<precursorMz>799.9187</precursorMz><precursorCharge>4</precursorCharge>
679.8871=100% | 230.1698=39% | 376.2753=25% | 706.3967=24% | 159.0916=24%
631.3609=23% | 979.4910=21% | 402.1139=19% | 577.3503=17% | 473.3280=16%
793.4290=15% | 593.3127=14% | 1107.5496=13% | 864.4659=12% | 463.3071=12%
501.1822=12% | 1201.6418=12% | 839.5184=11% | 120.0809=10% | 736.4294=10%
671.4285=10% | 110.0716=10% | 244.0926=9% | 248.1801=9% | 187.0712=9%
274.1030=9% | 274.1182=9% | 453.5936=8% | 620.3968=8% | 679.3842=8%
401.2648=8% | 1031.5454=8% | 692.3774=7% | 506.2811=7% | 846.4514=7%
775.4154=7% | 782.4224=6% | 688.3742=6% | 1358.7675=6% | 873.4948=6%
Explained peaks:
| m/z | ion |
|---|---|
| 376.2753 | y1+ +K[+229.1629] |
| 463.3071 | y2+ +S |
| 577.3503 | y4+ +GG |
| 692.3774 | y5+ +D |
| 631.3609 | y8++ +PK[+229.1629]D |
| 1358.7675 | y9+ +P |
| 679.8871 | y9++ |
| 453.5936 | y9+++ |
| 736.4294 | y10++ +L |
| 506.2811 | b2+ +[+229.1629]-FE |
| 593.3127 | b3+ +S |
| 706.3967 | b4+ +I |
| 793.4290 | b5+ +S |
| 864.4659 | b6+ +A |
| 979.4910 | b7+ +D |
| 1107.5496 | b8+ +Q |
| 775.4154 | b5-H2O+ |
| 846.4514 | b6-H2O+ |
| 187.0712 | internal-AD |
| 244.0926 | internal-DQ |
| 274.1030 | internal-SAD |
| 274.1182 | internal-SW |
| 782.4224 | internal-PPK[+229.1629]DD |
| 120.0809 | imm F |
| 159.0916 | imm W |
| 230.1698 | cleaved tag |
Matches:
  [+229.1629]-FESISADQMTISWLPPK[+229.1629]DDGGSK[+229.1629] 0.99
PTMs: a TMT 6/10/11-plex tag on the N-terminus, a TMT 6/10/11-plex tag on K17 and a TMT 6/10/11-plex tag on K23
Mass error: -8.5 ppm
Matched intensity: 76%
Bond coverage: 14 of 22
Protein: Titin (TTN, A0A5F5PKC5)
Residues: 17116-17138
Protein's organism: Equus caballus
Order not shown by the fragments: F1-E2, M9-W13, P16-D18

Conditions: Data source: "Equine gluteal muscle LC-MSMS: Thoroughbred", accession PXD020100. Sample: Equus caballus. Recorded for this sample: strain: Thoroughbred; material: gluteus medius muscle; mixed groups: 5 RER-susceptible and 5 control horses in one TMT11 multiplex. The digest was prepared with trypsin. The instrument in this experiment was Q Exactive HF.